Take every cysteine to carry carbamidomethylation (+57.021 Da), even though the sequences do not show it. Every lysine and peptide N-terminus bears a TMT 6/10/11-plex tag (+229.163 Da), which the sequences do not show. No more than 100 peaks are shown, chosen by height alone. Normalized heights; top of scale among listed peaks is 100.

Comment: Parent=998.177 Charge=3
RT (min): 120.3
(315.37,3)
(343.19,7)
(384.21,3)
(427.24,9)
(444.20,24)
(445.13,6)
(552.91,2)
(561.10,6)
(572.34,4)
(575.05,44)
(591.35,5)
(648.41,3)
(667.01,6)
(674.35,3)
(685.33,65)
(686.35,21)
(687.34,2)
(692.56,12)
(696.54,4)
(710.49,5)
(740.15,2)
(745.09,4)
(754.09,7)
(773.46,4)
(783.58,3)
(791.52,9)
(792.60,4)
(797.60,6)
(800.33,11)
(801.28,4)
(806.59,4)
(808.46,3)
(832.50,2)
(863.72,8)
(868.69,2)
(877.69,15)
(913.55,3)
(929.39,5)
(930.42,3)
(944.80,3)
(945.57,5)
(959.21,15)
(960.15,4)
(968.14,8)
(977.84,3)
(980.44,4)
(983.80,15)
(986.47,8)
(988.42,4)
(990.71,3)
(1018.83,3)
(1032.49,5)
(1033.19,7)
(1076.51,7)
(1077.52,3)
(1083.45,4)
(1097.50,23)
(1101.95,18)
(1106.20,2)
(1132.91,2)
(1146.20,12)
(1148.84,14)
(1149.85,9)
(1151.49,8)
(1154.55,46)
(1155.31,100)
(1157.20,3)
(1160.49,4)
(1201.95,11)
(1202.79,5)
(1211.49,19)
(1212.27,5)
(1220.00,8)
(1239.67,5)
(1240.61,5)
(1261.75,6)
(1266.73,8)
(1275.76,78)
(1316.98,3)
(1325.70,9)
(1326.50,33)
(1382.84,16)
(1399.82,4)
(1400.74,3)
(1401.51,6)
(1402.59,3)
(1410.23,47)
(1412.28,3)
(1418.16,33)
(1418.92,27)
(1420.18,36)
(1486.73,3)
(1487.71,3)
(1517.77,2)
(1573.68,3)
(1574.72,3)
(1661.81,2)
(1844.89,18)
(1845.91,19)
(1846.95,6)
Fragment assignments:
y6: 685.33
b16^2+: 1154.55
b6^2+: 575.05
b9: 1420.18
y4 or b2: 444.20
b15^2+: 1097.50
y6 isotope: 686.35
y16 isotope: 1845.91
b17^2+: 1211.49
y16: 1844.89
y17^2+: 1101.95
b13^2+: 959.21
b12^2+: 877.69
b6: 1148.84
b4: 692.56
y7: 800.33
y19^2+: 1201.95
b5: 791.52
b6 isotope: 1149.85
y21^2+: 1325.70
y4-NH3: 427.24
y18^2+: 1151.49
y9: 1076.51
b10^2+: 754.09
b11^2+: 797.60
b8^2+: 667.01
y10: 1239.67
y8: 929.39
y10 isotope: 1240.61
b3: 591.35
b14^2+: 1032.49
b9^2+: 710.49
y5: 572.34
y11: 1399.82
b5 isotope: 792.60
b5-H2O: 773.46
y7 isotope: 801.28
y12: 1486.73
y9 isotope: 1077.52
y8 isotope: 930.42
y11 isotope: 1400.74
b4-H2O: 674.35
y12 isotope: 1487.71
a1: 315.37
y13: 1573.68
y13 isotope: 1574.72
Best hit: LTFTVKPSSSSCYFEDLQPGDR
Confidence in the match: 0.99
Could also be: none
Modifications: only the fixed ones
Theoretical neutral mass: 2991.5054 Da
Backbone bonds with an ion: 15 of 21
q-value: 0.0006
Measured neutral mass: 2991.509 Da

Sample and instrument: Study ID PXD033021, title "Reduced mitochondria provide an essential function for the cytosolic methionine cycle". Organism of origin: Paratrimastix pyriformis. Sample conditions: material: cells; tmt channels: differential centrifugation subcellular fractions (LOPIT). Protein digestion was performed with trypsin. The instrument in this experiment was Orbitrap Fusion; ions were fragmented by CID. Fragment m/z values are accurate only to about 0.5.